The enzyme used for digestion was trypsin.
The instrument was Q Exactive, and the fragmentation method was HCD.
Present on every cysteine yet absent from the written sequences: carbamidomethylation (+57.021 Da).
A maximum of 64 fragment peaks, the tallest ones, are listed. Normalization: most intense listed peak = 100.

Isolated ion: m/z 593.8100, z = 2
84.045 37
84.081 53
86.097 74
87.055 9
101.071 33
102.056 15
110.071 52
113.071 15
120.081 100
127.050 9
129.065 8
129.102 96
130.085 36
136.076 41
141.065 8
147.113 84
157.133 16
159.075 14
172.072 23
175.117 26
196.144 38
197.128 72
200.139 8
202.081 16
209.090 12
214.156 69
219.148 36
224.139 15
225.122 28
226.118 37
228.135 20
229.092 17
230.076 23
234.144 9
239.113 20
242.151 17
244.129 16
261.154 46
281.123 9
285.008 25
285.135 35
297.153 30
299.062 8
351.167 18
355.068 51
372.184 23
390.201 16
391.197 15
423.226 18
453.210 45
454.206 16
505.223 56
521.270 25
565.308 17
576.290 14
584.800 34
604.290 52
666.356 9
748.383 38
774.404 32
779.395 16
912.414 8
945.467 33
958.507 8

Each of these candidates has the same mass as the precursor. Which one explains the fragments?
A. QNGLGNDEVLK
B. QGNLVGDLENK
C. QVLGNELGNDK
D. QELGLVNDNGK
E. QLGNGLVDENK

It's E: QLGNGLVDENK.

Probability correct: 0.90
Explained peaks: imm(E-H2O) 84.05, imm(K-NH3) 84.08, imm(L/I) 86.10, imm(N) 87.06, a(1) 101.07, imm(E) 102.06, y(1)-H2O 129.10, y(1)-NH3 130.09, y(1) 147.11, int GN 172.07, a(2) 214.16, b(2)-H2O 224.14, b(2)-NH3 225.12, int GNG 229.09, b(2) 242.15, y(2)-NH3 244.13, y(2) 261.15, y(3)-H2O 372.18, y(3) 390.20, b(5)-NH3 453.21, y(4) 505.22, y(10)-NH3^2 521.27, b(6)-H2O 565.31, parent-H2O^2 584.80, y(5) 604.29, y(7) 774.40, b(8)-H2O 779.40, y(9) 945.47